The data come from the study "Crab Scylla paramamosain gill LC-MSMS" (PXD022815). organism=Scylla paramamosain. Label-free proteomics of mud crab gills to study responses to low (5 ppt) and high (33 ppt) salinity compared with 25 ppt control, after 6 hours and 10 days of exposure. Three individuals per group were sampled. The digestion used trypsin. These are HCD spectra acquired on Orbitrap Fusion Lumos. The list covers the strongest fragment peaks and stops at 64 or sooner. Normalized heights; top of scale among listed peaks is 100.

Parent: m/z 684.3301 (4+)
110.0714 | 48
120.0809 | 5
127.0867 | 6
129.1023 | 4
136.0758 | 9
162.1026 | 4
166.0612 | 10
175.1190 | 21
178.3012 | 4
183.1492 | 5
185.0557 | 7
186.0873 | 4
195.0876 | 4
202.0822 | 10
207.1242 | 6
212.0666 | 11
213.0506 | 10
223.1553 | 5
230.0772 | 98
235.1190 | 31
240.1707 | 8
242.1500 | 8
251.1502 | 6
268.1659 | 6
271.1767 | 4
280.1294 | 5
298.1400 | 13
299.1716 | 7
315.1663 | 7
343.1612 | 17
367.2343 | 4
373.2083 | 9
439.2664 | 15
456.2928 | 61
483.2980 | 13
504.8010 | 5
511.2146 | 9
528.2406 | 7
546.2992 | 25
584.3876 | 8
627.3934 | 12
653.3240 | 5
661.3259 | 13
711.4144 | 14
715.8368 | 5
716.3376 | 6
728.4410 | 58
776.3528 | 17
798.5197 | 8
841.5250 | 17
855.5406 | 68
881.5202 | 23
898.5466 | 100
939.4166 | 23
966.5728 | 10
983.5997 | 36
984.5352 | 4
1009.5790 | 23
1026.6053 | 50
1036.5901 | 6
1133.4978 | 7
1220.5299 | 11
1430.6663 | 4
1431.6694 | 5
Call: PHLEQLSHTFNPLSGHYDDGGVSAR
P(correct): 90%
Mods: none
Elemental formula: C119H176N36O39
Calculated monoisotopic mass: 2733.2895 Da
Precursor mass error: +0.6 ppm
Bond coverage: 9 of 24
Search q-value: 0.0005
Protein: Tyrosinase copper-binding domain-containing protein (O3P69_015363, A0AAW0T582)
Protein positions: 52-76
Organism: Scylla paramamosain
Observed mass: 2733.291 Da
Specificity: one end was not made by the enzyme
Residues whose order the peaks leave open: P1-H2, L3-N11, P12-L13, G15-H16, G20-A24
What each peak is: 110.0714 [imm(H)]; 120.0809 [imm(F)]; 136.0758 [imm(Y)]; 175.1190 [y_1+]; 207.1242 [a_2+]; 230.0772 [int. DGG]; 235.1190 [b_2+]; 315.1663 [int. GVSA]; 546.2992 [y_6+]; 661.3259 [y_7+]; 715.8368 [y_14++]; 716.3376 [y_14++ isotope]; 776.3528 [y_8+]; 939.4166 [y_9+]; 1133.4978 [y_11+]; 1220.5299 [y_12+]; 1430.6663 [y_14+]; 1431.6694 [y_14+ isotope]